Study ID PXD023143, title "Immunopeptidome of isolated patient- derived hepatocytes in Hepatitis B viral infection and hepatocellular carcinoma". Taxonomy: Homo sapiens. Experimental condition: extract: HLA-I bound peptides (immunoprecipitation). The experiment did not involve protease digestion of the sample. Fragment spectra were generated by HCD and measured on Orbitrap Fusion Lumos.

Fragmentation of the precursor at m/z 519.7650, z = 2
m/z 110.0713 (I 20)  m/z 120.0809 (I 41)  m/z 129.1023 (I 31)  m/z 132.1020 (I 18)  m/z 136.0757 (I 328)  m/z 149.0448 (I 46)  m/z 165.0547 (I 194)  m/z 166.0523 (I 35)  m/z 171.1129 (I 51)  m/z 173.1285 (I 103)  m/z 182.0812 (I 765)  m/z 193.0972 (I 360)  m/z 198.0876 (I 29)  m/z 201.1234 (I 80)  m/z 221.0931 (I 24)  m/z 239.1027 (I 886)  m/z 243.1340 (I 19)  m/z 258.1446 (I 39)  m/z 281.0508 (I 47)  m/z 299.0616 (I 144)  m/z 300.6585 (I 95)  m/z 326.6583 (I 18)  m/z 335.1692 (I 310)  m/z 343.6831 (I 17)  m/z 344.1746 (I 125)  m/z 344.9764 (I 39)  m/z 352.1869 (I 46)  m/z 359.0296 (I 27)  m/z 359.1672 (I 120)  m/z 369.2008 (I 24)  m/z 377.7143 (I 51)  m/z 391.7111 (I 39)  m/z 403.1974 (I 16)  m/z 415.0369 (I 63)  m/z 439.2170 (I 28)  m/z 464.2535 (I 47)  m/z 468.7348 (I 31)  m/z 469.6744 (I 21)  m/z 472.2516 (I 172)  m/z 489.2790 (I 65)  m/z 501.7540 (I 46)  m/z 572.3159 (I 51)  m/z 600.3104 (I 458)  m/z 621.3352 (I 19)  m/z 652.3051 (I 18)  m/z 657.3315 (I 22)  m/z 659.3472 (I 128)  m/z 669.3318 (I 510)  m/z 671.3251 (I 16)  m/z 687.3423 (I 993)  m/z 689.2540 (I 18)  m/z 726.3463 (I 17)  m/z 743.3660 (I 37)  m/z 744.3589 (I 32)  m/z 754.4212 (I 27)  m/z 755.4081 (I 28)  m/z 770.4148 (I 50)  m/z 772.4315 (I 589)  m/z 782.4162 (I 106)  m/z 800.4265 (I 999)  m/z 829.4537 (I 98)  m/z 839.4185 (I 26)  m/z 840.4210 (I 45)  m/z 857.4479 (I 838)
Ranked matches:
  RSDLQSLGY, very strong
Modifications: none
Theoretical neutral mass: 1037.5142 Da
Error: +1.2 ppm
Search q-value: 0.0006
Order taken from the database: R1-D3
Ion assignments:
m/z 110.0713 (I 20)(unknown)  m/z 120.0809 (I 41)(unknown)  m/z 129.1023 (I 31)(unknown)  m/z 132.1020 (I 18)(unknown)  m/z 136.0757 (I 328)(imm(Y))  m/z 149.0448 (I 46)(unknown)  m/z 165.0547 (I 194)(unknown)  m/z 166.0523 (I 35)(unknown)  m/z 171.1129 (I 51)(int LG)  m/z 173.1285 (I 103)(int SL-CO)  m/z 182.0812 (I 765)(y1)  m/z 193.0972 (I 360)(unknown)  m/z 198.0876 (I 29)(unknown)  m/z 201.1234 (I 80)(int SL)  m/z 221.0931 (I 24)(y2-H2O)  m/z 239.1027 (I 886)(y2)  m/z 243.1340 (I 19)(unknown)  m/z 258.1446 (I 39)(int SLG)  m/z 281.0508 (I 47)(unknown)  m/z 299.0616 (I 144)(unknown)  m/z 300.6585 (I 95)(b5++)  m/z 326.6583 (I 18)(unknown)  m/z 335.1692 (I 310)(b6-H2O++)  m/z 343.6831 (I 17)(unknown)  m/z 344.1746 (I 125)(b6++)  m/z 344.9764 (I 39)(unknown)  m/z 352.1869 (I 46)(y3)  m/z 359.0296 (I 27)(unknown)  m/z 359.1672 (I 120)(b3)  m/z 369.2008 (I 24)(unknown)  m/z 377.7143 (I 51)(unknown)  m/z 391.7111 (I 39)(b7-H2O++)  m/z 403.1974 (I 16)(unknown)  m/z 415.0369 (I 63)(unknown)  m/z 439.2170 (I 28)(y4)  m/z 464.2535 (I 47)(unknown)  m/z 468.7348 (I 31)(unknown)  m/z 469.6744 (I 21)(unknown)  m/z 472.2516 (I 172)(b4)  m/z 489.2790 (I 65)(unknown)  m/z 501.7540 (I 46)(unknown)  m/z 572.3159 (I 51)(a5)  m/z 600.3104 (I 458)(b5)  m/z 621.3352 (I 19)(unknown)  m/z 652.3051 (I 18)(unknown)  m/z 657.3315 (I 22)(unknown)  m/z 659.3472 (I 128)(a6)  m/z 669.3318 (I 510)(b6-H2O)  m/z 671.3251 (I 16)(unknown)  m/z 687.3423 (I 993)(b6)  m/z 689.2540 (I 18)(unknown)  m/z 726.3463 (I 17)(unknown)  m/z 743.3660 (I 37)(unknown)  m/z 744.3589 (I 32)(unknown)  m/z 754.4212 (I 27)(unknown)  m/z 755.4081 (I 28)(unknown)  m/z 770.4148 (I 50)(unknown)  m/z 772.4315 (I 589)(a7)  m/z 782.4162 (I 106)(b7-H2O)  m/z 800.4265 (I 999)(b7)  m/z 829.4537 (I 98)(a8)  m/z 839.4185 (I 26)(unknown)  m/z 840.4210 (I 45)(b8-NH3)  m/z 857.4479 (I 838)(b8)